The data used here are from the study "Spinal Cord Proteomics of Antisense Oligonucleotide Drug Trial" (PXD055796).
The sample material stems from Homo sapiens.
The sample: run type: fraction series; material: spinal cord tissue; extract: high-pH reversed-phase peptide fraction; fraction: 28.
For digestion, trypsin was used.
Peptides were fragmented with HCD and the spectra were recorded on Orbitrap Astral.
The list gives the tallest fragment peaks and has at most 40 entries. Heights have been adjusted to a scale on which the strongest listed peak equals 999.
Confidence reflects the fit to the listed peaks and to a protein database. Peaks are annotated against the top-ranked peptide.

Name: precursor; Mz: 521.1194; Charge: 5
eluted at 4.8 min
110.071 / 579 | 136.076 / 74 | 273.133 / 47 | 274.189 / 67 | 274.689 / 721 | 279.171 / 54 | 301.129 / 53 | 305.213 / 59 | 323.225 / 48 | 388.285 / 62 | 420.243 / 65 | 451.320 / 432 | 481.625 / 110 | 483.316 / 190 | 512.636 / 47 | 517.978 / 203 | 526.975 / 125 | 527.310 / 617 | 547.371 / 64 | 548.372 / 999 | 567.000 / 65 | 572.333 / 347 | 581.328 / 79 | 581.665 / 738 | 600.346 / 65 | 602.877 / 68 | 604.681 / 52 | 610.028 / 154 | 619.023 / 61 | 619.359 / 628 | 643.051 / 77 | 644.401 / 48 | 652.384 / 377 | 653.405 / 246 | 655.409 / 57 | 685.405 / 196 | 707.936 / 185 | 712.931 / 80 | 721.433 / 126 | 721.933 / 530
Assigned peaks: 451.320 -> y1; 548.372 -> y2; 274.689 -> y2++; 420.243 -> b1; 483.316 -> b3++; 602.877 -> b6++; 653.405 -> b7++; 721.933 -> b8++; 481.625 -> b8+++; 527.310 -> b9+++; 581.665 -> b10+++; 619.359 -> b11+++; 652.384 -> b12+++; 685.405 -> b13+++; 644.401 -> b7-H2O++; 712.931 -> b8-H2O++; 273.133 -> internal HY-CO; 301.129 -> internal HY; 110.071 -> imm. H; 136.076 -> imm. Y; 305.213 -> tag ion
ID: [TMTpro]-DIK[TMTpro]PAATHHYLVVPK[TMTpro]
ID confidence: 99%
Mods: a TMTpro tag on the N-terminus, a TMTpro tag on K3 and a TMTpro tag on K15 | Chemical formula: C103[13C]21H200N24[15N]6O29 | Error: -0.7 ppm | Explained intensity: 78% | Cleavages seen: 11 of 14 | Species: Homo sapiens | Precursor neutral mass: 2600.561 Da | Stretches of unproven order: I2-K3, P4-A6